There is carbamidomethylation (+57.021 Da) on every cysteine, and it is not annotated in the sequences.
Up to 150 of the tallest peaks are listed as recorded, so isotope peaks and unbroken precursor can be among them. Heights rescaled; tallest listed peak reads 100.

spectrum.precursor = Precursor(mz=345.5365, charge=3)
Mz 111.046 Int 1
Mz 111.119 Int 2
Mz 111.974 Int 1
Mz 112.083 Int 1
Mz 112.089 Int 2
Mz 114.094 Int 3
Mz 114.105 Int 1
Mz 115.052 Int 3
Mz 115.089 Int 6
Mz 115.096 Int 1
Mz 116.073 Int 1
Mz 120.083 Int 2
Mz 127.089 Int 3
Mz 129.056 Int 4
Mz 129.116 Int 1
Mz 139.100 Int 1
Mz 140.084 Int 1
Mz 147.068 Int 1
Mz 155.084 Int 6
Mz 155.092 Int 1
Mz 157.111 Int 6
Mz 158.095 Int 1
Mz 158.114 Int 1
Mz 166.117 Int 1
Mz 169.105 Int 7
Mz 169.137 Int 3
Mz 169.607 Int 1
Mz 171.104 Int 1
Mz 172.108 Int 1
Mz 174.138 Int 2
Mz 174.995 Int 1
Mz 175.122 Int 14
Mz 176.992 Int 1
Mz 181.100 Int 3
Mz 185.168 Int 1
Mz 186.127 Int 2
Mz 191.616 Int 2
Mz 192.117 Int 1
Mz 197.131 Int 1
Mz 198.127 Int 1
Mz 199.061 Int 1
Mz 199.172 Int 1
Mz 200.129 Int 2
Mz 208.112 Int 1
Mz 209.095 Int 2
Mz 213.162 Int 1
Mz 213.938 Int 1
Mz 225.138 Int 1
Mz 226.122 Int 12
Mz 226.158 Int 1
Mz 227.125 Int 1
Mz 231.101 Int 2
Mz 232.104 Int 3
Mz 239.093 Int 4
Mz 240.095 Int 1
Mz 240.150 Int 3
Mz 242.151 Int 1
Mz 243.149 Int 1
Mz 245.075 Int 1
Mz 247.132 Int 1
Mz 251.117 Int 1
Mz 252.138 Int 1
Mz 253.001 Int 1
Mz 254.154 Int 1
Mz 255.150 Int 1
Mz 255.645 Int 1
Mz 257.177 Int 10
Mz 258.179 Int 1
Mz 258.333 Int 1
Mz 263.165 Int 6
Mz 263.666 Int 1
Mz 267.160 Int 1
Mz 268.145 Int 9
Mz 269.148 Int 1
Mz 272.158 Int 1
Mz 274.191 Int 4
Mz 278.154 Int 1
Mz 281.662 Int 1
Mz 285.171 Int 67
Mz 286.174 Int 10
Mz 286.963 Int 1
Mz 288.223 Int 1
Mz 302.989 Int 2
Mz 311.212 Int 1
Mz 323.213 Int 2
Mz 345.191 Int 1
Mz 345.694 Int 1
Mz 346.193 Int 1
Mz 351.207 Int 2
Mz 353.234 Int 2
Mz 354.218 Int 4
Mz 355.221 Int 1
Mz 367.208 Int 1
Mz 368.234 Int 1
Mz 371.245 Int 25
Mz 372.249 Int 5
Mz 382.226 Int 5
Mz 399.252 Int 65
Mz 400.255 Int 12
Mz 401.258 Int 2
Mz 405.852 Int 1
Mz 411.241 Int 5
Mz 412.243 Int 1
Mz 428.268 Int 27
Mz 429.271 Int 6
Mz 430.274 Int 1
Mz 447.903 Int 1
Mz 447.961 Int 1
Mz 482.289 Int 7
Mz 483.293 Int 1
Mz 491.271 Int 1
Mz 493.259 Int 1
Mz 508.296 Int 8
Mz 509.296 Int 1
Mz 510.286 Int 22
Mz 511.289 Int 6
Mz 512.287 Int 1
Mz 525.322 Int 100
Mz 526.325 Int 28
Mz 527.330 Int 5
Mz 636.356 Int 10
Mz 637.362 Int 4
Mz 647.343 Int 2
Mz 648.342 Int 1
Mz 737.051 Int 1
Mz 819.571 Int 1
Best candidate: RQPQPGPVR, probability 0.99
Calculated monoisotopic mass: 1033.5781 Da
Mass error: +9.2 ppm
Intensity explained: 73%
Source protein: A disintegrin and metalloproteinase with thrombospondin motifs 12 (ADAMTS12, P58397)
Location: 28-36
Peak assignments:
Imm-R-NH3	112.089
int PG-CO	127.089
a1	129.116
int PG	155.084
y1-H2O	157.111
y1-NH3	158.095
y1-H2O isotope	158.114
int PV-CO	169.137
y1	175.122
y3 2+	186.127
b3 2+	191.616
b3 2+ isotope	192.117
int PV	197.131
int QP-CO	198.127
int QP	226.122
int QP isotope	227.125
b4-NH3 2+	247.132
int PGP	252.138
int GPV	254.154
b4 2+	255.645
a2	257.177
a2 isotope	258.179
y5 2+	263.165
y5 2+ isotope	263.666
b2-H2O	267.160
b2-NH3	268.145
b2-NH3 isotope	269.148
y2	274.191
b2	285.171
b2 isotope	286.174
int PGPV	351.207
y3-H2O	353.234
y3-NH3	354.218
y3-NH3 isotope	355.221
y7-NH3 2+	367.208
y3	371.245
y3 isotope	372.249
b3	382.226
y4-NH3	411.241
y4-NH3 isotope	412.243
y4	428.268
y4 isotope	429.271
y4 2nd isotope	430.274
a4	482.289
a4 isotope	483.293
b4-NH3	493.259
y5-NH3	508.296
y5-NH3 isotope	509.296
b4	510.286
b4 isotope	511.289
y5	525.322
y5 isotope	526.325
y5 2nd isotope	527.330
y6-NH3	636.356
y6-NH3 isotope	637.362
b6-NH3	647.343
b6-NH3 isotope	648.342

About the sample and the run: Origin (species): Homo sapiens. The fragments were produced by HCD.